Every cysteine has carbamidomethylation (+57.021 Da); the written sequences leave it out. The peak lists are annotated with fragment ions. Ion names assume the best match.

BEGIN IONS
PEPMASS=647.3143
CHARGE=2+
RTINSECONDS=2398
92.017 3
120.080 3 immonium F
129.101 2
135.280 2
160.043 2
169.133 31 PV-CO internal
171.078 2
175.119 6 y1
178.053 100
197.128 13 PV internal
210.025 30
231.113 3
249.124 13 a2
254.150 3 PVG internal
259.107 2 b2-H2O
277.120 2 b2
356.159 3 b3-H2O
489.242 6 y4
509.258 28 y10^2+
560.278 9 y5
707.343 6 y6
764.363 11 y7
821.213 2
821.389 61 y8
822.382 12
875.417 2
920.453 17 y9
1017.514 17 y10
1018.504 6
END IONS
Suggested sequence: EFPVGGFAGQER - 0.99
PTMs: none; Molecular formula: C58H84N16O18; Monoisotopic mass: 1292.6149 Da; Error: -0.7 ppm; Matched intensity: 59%; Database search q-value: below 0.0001; Organism: Amycolatopsis mediterranei; Stretches of unproven order: E1-F2, G9-E11

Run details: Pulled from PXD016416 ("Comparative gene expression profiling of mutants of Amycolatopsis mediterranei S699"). Source organism: Amycolatopsis mediterranei S699. Recorded for this sample: material: cells. Enzyme used for proteolysis: trypsin. Source instrument: Q Exactive.